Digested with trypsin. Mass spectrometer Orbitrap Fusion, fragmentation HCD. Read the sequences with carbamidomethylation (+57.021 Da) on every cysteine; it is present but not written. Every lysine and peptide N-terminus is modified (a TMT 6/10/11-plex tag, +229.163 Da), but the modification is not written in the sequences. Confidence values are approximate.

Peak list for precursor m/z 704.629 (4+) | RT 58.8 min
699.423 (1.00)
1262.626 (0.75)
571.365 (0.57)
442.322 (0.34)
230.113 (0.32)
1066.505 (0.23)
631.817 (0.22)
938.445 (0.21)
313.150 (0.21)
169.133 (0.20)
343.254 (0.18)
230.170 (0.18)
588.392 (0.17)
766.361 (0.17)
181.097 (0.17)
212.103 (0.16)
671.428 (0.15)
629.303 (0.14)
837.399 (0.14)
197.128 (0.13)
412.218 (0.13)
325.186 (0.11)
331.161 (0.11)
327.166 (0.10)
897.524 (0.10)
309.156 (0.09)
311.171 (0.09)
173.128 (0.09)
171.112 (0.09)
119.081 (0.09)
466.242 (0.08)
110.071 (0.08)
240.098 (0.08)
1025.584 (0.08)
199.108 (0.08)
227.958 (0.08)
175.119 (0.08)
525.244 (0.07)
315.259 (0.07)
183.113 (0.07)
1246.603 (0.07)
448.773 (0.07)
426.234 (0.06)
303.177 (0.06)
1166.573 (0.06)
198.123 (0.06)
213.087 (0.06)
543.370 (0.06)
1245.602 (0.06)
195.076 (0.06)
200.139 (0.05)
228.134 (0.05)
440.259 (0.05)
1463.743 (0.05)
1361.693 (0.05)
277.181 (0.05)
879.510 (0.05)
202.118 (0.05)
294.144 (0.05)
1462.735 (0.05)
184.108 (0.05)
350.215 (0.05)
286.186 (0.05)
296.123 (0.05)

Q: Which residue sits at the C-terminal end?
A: Arginine (R).

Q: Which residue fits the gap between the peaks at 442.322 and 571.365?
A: A residue mass of 129.043, that of glutamate (E), matches the observed gap of 129.043.

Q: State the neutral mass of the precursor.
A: Subtract 1.00728 from the m/z and multiply the result by 4: 2814.487 Da.

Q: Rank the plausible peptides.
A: IVEQPTQVTQTVPVQTAHYYQR
Estimated confidence: secure

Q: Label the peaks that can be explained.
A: y1 at 175.119, y2 at 303.177, y3 at 466.242, y4 at 629.303, y5 at 766.361, y6 at 837.399, y7 at 938.445, y8 at 1066.505, y10 at 1262.626, y10(2+) at 631.817, y11 at 1361.693, y12 at 1462.735, b1 at 343.254, b2 at 442.322, b3 at 571.365, b4 at 699.423, b6 at 897.524, b7 at 1025.584, y8-NH3(2+) at 525.244, y10-NH3 at 1245.602, b6-H2O at 879.510, a1 at 315.259, a3 at 543.370, a4 at 671.428, internal VP-CO at 169.133, internal PT-CO at 171.112, internal PT-H2O at 181.097, internal VP at 197.128, internal PT at 199.108, internal QV-CO at 200.139, internal TQ-CO at 202.118, internal TQ-H2O at 212.103, internal QV at 228.134, internal TQ at 230.113, internal QPT-H2O at 309.156, internal TQT-H2O at 313.150, internal PVQ at 325.186, internal QPT at 327.166, internal TQT at 331.161, internal PTQV at 426.234, imm(H) at 110.071, cleaved tag at 230.170, y10-NH3+i at 1246.603, y12+i at 1463.743

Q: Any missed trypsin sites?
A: No site was missed.